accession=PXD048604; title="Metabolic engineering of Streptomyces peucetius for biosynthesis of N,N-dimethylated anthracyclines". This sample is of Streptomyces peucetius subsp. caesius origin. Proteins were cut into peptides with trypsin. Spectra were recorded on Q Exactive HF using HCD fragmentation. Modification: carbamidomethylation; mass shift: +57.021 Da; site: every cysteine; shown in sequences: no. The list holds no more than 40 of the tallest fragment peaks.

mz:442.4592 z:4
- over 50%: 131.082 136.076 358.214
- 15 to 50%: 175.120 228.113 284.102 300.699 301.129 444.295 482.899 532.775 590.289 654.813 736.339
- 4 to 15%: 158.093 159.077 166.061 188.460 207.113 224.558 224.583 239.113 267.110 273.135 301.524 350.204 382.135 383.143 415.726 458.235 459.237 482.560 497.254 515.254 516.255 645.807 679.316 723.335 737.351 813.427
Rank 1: SAYHEDAYDDRGVIR
Estimated confidence: 0.99
Chemical formula: C75H111N23O27
Calculated mass: 1765.8020 Da
Mass error: +3.2 ppm
Explained intensity: 75%
Cleavages seen: 11 of 14
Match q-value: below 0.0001
Neutral mass: 1765.808 Da
Interpreted peaks: 175.120 = y1, 444.295 = y4, 300.699 = y5^2+, 358.214 = y6^2+, 415.726 = y7^2+, 497.254 = y8^2+, 532.775 = y9^2+, 590.289 = y10^2+, 654.813 = y11^2+, 723.335 = y12^2+, 482.560 = y12^3+, 159.077 = b2, 158.093 = y1-NH3, 813.427 = y7-NH3, 645.807 = y11-H2O^2+, 131.082 = a2, 239.113 = int. HE-CO, 267.110 = int. HE, 273.135 = int. YH-CO, 301.129 = int. YH, 382.135 = int. HED, 136.076 = Imm-Y, 482.899 = y12^3+ 13C